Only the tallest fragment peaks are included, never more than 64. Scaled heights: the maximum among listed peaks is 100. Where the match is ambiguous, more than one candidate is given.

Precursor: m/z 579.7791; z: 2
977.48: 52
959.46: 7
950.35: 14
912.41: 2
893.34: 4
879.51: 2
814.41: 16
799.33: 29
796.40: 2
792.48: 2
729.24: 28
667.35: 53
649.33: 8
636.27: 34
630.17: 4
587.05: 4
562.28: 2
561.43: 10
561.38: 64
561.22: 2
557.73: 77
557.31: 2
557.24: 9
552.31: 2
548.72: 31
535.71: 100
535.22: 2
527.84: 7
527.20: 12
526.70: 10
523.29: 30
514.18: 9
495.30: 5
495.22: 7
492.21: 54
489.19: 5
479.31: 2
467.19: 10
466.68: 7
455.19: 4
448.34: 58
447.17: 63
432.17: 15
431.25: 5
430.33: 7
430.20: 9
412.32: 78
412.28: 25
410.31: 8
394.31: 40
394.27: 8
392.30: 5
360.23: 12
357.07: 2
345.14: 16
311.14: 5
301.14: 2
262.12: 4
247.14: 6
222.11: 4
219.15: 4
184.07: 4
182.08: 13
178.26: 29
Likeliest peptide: VFLYGSFYY 0.99
Calculated mass: 1157.5433 Da | Mass error: +0.3 ppm | Matched intensity: 30% | Cleavages seen: 6 of 8 | Protein match: Seipin (BSCL2, Q96G97) | Order not fixed by the main ion series: V1-F2, G5-S6
Peak assignments: y3 (492.21), b6 (667.35), b8 (977.48), y5 (636.27), b4 (523.29), y6 (799.33), y2 (345.14), b7 (814.41), y1 (182.08), b3 (360.23), b6-H2O (649.33), b8-H2O (959.46), b2 (247.14), a4 (495.30), internal YGSF (455.19), a2 (219.15), b7-H2O (796.40), y7 (912.41)

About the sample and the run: Source species: Homo sapiens. Experimental condition: material: brain tumor tissue; clinical group: medulloblastoma; extract: HLA class I immunoprecipitation (W6/32). These peptides were analyzed without prior protease digestion. Acquisition: CID on Orbitrap Fusion Lumos.